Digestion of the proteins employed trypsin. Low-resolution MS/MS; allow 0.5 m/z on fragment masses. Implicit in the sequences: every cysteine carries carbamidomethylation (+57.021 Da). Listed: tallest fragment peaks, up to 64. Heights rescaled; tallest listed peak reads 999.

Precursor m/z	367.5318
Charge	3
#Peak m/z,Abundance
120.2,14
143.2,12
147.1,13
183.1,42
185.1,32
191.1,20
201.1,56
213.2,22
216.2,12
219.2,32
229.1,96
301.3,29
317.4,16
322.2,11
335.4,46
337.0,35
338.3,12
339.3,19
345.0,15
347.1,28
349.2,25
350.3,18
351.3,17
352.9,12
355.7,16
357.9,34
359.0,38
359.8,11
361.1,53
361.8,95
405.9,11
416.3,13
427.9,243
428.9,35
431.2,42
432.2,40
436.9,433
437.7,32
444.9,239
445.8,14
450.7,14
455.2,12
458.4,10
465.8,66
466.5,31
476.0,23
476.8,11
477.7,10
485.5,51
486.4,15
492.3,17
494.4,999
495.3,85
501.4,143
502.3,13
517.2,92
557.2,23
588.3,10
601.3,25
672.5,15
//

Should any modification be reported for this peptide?
No, none to report.

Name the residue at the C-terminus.
The residue is lysine (K).

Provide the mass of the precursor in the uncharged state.
The expression (m/z − 1.00728) × 3 evaluates to 1099.574 Da.

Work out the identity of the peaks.
431.2 y3+; 601.3 y5+; 301.3 y5++; 436.9 y8++; 494.4 y9++; 229.1 b2+; 357.9 b3+; 557.2 b6+; 427.9 y8-H2O++; 361.8 prec-H2O+++

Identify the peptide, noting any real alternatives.
1) LDEAAGLFHK - 90%

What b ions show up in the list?
b2, b3 and b6.

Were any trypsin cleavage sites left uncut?
There are none.

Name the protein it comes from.
V-SNARE coiled-coil homology domain-containing protein (A0A8W8MY86), residues 739 to 748.

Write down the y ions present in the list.
y3, y5, y8 and y9.